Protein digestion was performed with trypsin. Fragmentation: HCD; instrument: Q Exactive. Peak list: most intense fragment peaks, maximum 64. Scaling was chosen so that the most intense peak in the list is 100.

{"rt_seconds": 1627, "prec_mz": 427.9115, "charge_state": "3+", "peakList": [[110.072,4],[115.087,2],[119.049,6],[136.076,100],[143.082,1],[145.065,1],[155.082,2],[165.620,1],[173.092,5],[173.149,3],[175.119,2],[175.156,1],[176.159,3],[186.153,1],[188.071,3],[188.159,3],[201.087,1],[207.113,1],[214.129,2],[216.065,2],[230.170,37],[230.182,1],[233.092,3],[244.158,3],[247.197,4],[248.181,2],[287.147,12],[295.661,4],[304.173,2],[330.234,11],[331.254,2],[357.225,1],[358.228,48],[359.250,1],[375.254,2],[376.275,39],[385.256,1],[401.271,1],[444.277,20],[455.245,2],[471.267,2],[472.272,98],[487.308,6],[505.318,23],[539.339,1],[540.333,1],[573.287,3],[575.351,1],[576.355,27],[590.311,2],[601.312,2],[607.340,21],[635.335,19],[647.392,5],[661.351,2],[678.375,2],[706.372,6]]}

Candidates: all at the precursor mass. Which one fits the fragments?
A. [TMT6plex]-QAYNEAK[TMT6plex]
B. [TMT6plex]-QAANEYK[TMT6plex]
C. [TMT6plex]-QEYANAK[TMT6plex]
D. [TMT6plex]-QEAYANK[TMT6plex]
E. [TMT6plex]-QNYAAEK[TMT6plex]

E, namely [TMT6plex]-QNYAAEK[TMT6plex]. Series b and y, matched ions: 4 for A, 3 for B, 2 for C, 2 for D and 8 for E.

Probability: 99%
Fragment ions: [(376.275, "y1"), (505.318, "y2"), (576.355, "y3"), (647.392, "y4"), (358.228, "b1"), (472.272, "b2"), (635.335, "b3"), (706.372, "b4"), (359.250, "y1-17"), (487.308, "y2-18"), (244.158, "y2-18(2+)"), (455.245, "b2-17"), (330.234, "a1"), (444.277, "a2"), (607.340, "a3"), (678.375, "a4"), (115.087, "int AA-28"), (143.082, "int AA"), (173.092, "int AE-28"), (201.087, "int AE"), (136.076, "imm Y"), (230.170, "cleaved tag")]